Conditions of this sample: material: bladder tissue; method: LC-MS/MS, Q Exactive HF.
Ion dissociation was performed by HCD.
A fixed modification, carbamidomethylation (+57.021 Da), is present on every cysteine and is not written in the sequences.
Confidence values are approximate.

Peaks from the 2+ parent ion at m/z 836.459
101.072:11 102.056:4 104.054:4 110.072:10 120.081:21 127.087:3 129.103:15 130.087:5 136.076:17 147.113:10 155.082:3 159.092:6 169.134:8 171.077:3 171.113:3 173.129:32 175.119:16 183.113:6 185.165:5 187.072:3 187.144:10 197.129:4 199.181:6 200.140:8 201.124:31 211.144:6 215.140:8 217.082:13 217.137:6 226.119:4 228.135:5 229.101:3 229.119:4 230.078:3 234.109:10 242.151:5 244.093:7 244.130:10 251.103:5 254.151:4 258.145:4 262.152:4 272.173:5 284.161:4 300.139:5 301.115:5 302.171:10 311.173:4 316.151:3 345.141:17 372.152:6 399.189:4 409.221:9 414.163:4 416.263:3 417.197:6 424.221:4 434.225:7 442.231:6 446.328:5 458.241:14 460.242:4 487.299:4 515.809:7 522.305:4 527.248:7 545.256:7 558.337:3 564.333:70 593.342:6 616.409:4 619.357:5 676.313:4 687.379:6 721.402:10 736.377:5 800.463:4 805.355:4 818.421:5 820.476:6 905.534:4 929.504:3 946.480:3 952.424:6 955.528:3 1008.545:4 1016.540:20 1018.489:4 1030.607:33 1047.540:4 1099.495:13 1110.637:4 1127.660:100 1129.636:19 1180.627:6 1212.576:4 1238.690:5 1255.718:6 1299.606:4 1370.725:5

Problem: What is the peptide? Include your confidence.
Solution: SITDQPPLVQAIFSR
Confidence: 99%

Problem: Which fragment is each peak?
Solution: y1 +R at 175.119; y2 +S at 262.152; y3 +F at 409.221; y4 +I at 522.305; y5 +A at 593.342; y6 +Q at 721.402; y7 +V at 820.476; y9 +PL at 1030.607; y9²⁺ at 515.809; y10 +P at 1127.660; y10²⁺ at 564.333; y11 +Q at 1255.718; b2 +SI at 201.124; b3 +T at 302.171; b4 +D at 417.197; b5 +Q at 545.256; y10-NH3 at 1110.637; y11-NH3 at 1238.690; y11-H2O²⁺ at 619.357; b2-H2O at 183.113; b3-H2O at 284.161; b4-H2O at 399.189; b5-H2O at 527.248; a2 at 173.129; int(IT-CO) at 187.144; int(IT-H2O) at 197.129; int(VQ-CO) at 200.140; int(PL) at 211.144; int(IT) at 215.140; int(TD) at 217.082; int(QP) at 226.119; int(VQ) at 228.135; int(DQ) at 244.093; int(TDQ) at 345.141; Q immonium at 101.072; F immonium at 120.081

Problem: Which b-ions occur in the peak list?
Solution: b2, b3, b4 and b5.